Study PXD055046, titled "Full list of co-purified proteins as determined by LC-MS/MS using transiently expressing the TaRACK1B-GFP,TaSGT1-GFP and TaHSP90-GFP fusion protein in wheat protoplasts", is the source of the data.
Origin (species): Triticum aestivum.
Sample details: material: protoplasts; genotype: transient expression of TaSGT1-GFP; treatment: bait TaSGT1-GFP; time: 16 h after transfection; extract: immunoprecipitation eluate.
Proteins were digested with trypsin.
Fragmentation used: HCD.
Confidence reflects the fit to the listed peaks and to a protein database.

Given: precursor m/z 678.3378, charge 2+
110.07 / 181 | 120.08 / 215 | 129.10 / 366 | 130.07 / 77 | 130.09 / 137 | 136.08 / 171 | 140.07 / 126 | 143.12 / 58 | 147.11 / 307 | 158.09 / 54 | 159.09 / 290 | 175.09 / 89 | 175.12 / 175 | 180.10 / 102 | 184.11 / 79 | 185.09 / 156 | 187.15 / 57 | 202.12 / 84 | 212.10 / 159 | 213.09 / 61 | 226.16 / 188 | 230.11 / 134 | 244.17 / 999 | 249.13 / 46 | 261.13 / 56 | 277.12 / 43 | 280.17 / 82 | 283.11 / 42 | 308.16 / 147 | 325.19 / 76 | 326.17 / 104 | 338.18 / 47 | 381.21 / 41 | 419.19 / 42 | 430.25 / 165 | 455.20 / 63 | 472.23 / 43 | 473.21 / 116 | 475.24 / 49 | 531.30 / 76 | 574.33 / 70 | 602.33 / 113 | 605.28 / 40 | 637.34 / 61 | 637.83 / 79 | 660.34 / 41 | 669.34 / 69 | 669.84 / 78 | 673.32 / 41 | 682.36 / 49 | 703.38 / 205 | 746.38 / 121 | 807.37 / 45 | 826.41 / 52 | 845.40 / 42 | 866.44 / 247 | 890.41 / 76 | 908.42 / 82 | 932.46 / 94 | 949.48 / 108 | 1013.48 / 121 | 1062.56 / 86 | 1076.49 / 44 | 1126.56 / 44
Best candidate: QTLM(ox)YTATWPK
Match confidence: 99%
Other contenders: n/a
Mods: oxidation on M4; Monoisotopic mass: 1354.6591 Da; Precursor mass error: +1.4 ppm; Share of listed intensity explained: 63%; Cleavages seen: 9 of 10; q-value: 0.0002; Precursor neutral mass: 1354.661 Da
Ion assignments: 129.10 (y1-H2O+), 130.09 (y1-NH3+), 136.08 (imm Y), 147.11 (y1+), 159.09 (imm W), 202.12 (a2+), 212.10 (b2-H2O+), 213.09 (b2-NH3+), 226.16 (y2-H2O+), 230.11 (b2+), 244.17 (y2+), 261.13 (LM(ox) internal), 325.19 (b3-H2O+), 326.17 (b3-NH3+), 430.25 (y3+), 472.23 (b4-H2O+), 473.21 (b4-NH3+), 531.30 (y4+), 602.33 (y5+), 669.34 (precursor-H2O++), 669.84 (precursor-H2O++ M+1), 703.38 (y6+), 807.37 (b7-H2O+), 866.44 (y7+), 908.42 (b8-H2O+), 949.48 (y8-CH4SO+), 1013.48 (y8+), 1062.56 (y9-CH4SO+), 1126.56 (y9+)